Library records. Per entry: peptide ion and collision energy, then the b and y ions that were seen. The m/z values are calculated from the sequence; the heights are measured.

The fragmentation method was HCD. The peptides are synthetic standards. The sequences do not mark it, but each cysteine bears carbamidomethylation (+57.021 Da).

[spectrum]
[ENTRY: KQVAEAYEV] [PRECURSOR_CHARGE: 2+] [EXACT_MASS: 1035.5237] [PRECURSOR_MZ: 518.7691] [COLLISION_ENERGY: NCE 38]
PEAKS
118.086/89 y1;247.129/4 y2;257.161/17 b2;356.229/22 b3
410.192/4 y3;427.266/22 b4;556.309/37 b5;627.346/100 b6
790.409/33 b7;919.452/7 b8

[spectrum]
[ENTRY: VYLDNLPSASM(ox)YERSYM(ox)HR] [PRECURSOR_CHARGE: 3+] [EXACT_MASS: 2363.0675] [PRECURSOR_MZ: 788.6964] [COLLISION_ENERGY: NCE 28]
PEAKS
175.119/6 y1;263.139/22 b2;376.223/3 b3;491.250/3 b4
605.293/4 b5;696.295/3 y10(2+);718.377/5 b6;731.814/1 y11(2+)
775.330/3 y12(2+);823.856/100 y13(2+);880.398/12 y14(2+);937.420/15 y15(2+)
994.933/27 y16(2+);1051.475/27 y17(2+);1133.007/1 y18(2+)

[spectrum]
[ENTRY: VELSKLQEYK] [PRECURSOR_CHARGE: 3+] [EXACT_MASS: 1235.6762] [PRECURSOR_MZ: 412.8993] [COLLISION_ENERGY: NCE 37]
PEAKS
147.113/74 y1;229.118/41 b2;310.176/100 y2;404.732/10 y6(2+)
439.219/25 y3;448.248/16 y7(2+);504.790/4 y8(2+);567.277/33 y4
680.361/91 y5;808.456/24 y6;895.488/46 y7

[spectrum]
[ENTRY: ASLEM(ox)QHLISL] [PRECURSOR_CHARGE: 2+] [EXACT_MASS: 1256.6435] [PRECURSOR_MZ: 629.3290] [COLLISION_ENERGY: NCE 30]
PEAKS
110.071/3 immonium H;132.102/42 y1;159.076/18 b2;219.134/100 y2
272.160/7 b3;332.218/4 y3;401.203/8 b4;407.182/12 b7(2+)
463.724/21 b8(2+);493.752/3 y8(2+);520.266/4 b9(2+);550.294/8 y9(2+)
563.782/4 b10(2+);582.361/9 y5;813.356/17 b7;857.455/19 y7
926.440/39 b8;986.498/22 y8;1039.524/36 b9;1099.582/9 y9
1126.556/4 b10

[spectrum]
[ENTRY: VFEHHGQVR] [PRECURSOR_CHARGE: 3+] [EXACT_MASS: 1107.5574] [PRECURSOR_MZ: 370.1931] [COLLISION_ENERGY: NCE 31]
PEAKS
175.119/12 y1;274.187/4 y2;298.667/41 y5(2+);367.196/53 y6(2+)
402.246/5 y3;431.718/9 y7(2+);459.267/77 y4;505.252/30 y8(2+)
596.326/100 y5;733.385/17 y6;862.428/2 y7

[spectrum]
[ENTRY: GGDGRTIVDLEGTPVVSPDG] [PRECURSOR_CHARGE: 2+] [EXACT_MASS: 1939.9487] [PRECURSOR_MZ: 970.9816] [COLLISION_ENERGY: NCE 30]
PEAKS
191.066/6 y2;288.119/100 y3;375.151/54 y4;443.200/2 b5
474.219/5 y5;544.247/1 b6;557.280/2 b11(2+);585.791/1 b12(2+)
636.315/4 b13(2+);657.331/3 b7;670.341/20 y7;684.841/3 b14(2+)
734.376/2 b15(2+);756.400/7 b8;871.427/20 b9;984.511/6 b10
1113.553/11 b11;1170.575/5 b12;1271.623/25 b13;1467.744/12 b15
1566.812/13 b16;1653.844/7 b17;1654.865/9 y16

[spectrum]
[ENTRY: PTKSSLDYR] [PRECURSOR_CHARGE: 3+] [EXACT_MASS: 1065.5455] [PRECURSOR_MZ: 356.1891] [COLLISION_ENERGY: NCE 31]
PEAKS
175.119/34 y1;199.108/4 b2;207.621/2 b4(2+);327.203/3 b3
338.182/100 y2;434.730/4 y7(2+);453.209/41 y3;485.254/5 y8(2+)
566.293/6 y4;653.325/8 y5;740.357/40 y6

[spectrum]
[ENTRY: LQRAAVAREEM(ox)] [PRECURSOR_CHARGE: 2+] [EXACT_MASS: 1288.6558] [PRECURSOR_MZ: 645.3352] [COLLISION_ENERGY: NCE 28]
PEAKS
166.053/15 y1;242.150/15 b2;295.096/5 y2;398.251/22 b3
433.770/18 b8(2+);469.288/4 b4;498.291/20 b9(2+);524.764/11 y9(2+)
540.325/7 b5;562.812/100 b10(2+);588.793/7 y10(2+);639.394/14 b6
651.277/9 y5;750.345/6 y6;821.382/7 y7;892.419/23 y8

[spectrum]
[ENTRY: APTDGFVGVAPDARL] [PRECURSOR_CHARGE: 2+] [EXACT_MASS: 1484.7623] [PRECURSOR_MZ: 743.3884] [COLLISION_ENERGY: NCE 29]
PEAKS
169.097/15 b2;270.145/9 b3;288.203/2 y2;359.240/57 y3
385.172/14 b4;442.193/8 b5;474.267/2 y4;571.320/29 y5
589.262/20 b6;642.357/46 y6;677.841/2 b14(2+);688.330/15 b7
707.870/19 y14(2+);741.425/13 y7;745.352/5 b8;798.447/100 y8
844.420/9 b9;897.515/51 y9;915.457/5 b10;1044.584/11 y10
1101.605/19 y11;1127.537/3 b12;1216.632/14 y12;1317.680/18 y13

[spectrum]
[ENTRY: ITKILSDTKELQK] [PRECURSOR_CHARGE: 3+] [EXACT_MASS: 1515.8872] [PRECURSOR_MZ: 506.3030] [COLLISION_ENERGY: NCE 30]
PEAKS
147.113/13 y1;215.139/27 b2;275.171/3 y2;323.200/5 y5(2+)
343.234/14 b3;373.724/99 y6(2+);388.255/9 y3;431.237/4 y7(2+)
456.318/16 b4;474.753/11 y8(2+);517.298/24 y4;531.295/27 y9(2+)
565.327/3 b10(2+);569.402/8 b5;587.838/44 y10(2+);645.393/6 y5
651.885/100 y11(2+);702.409/100 y12(2+);746.441/6 y6;771.461/20 b7
861.468/8 y7;948.500/18 y8;1061.584/14 y9;1174.668/8 y10

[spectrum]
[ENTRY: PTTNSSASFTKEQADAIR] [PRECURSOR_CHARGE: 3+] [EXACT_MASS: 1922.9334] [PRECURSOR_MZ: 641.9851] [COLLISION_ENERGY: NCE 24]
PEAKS
175.119/6 y1;199.108/22 b2;300.155/2 b3;359.240/9 y3
414.198/4 b4;465.754/6 y8(2+);474.267/5 y4;501.230/2 b5
516.278/3 y9(2+);545.304/8 y5;589.812/2 y10(2+);626.296/9 b12(2+)
633.328/12 y11(2+);659.299/2 b7;668.846/6 y12(2+);673.363/12 y6
690.326/5 b13(2+);712.362/15 y13(2+);725.844/2 b14(2+);755.878/19 y14(2+)
783.358/12 b15(2+);802.405/15 y7;812.900/24 y15(2+);863.424/100 y16(2+)
875.418/2 b17(2+);893.400/2 b9;913.948/50 y17(2+);930.500/5 y8
1178.616/2 y10